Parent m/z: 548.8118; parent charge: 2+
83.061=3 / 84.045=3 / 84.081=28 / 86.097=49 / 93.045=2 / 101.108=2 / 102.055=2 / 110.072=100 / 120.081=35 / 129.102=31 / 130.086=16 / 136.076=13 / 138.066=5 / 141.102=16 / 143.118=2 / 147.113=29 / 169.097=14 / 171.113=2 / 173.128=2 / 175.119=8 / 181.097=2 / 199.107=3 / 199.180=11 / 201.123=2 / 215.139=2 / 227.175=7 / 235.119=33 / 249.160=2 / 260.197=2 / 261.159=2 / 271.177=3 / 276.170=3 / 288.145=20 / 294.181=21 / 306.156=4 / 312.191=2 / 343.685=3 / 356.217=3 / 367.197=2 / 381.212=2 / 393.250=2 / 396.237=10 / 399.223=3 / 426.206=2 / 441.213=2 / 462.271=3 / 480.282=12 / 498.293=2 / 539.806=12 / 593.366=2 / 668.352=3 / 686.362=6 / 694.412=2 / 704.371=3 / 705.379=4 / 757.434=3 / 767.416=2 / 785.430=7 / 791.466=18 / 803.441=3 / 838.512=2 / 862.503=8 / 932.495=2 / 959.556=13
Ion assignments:
| m/z | ion |
|---|---|
| 147.113 | y1 |
| 294.181 | y2 |
| 393.250 | y3 |
| 480.282 | y4 |
| 593.366 | y5 |
| 694.412 | y6 |
| 791.466 | y7 |
| 396.237 | y7^2+ |
| 862.503 | y8 |
| 959.556 | y9 |
| 235.119 | b2 |
| 306.156 | b3 |
| 704.371 | b7 |
| 803.441 | b8 |
| 129.102 | y1-H2O |
| 130.086 | y1-NH3 |
| 276.170 | y2-H2O |
| 462.271 | y4-H2O |
| 288.145 | b3-H2O |
| 686.362 | b7-H2O |
| 343.685 | b7-H2O^2+ |
| 785.430 | b8-H2O |
| 932.495 | b9-H2O |
| 539.806 | parent-H2O^2+ |
| 141.102 | PA-CO internal |
| 169.097 | PA internal |
| 171.113 | PT-CO internal |
| 173.128 | LS-CO internal |
| 181.097 | PT-H2O internal |
| 199.107 | PT internal |
| 201.123 | LS internal |
| 215.139 | TL internal |
| 312.191 | PTL internal |
| 367.197 | PAPT internal |
| 399.223 | PTLS internal |
| 498.293 | PTLSV internal |
| 84.081 | imm K-NH3 |
| 86.097 | imm L/I |
| 101.108 | imm K |
| 110.072 | imm H |
| 120.081 | imm F |
Candidate sequences:
#1 HPAPTLSVFK: high
Chemical formula: C52H81N13O13
Theoretical neutral mass: 1095.6077 Da
Precursor mass error: +1.2 ppm
Explained intensity: 86%
Bonds covered: 9 of 9
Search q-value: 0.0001
From protein: Alanine--glyoxylate aminotransferase 1 (COPRO5265_1352, B5Y5X4)
Protein positions: 291-300
Order not shown by the fragments: none

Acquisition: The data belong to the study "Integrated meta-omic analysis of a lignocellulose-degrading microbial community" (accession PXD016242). Sample details: organism: SEM1b microbial consortium (Ruminiclostridium thermocellum, Coprothermobacter proteolyticus, Methanothermobacter thermautotrophicus and others); material: cells from culture; medium: spruce cellulose medium; time: 23 h. The peptides result from digestion with trypsin. Fragmentation: HCD; instrument: Q Exactive.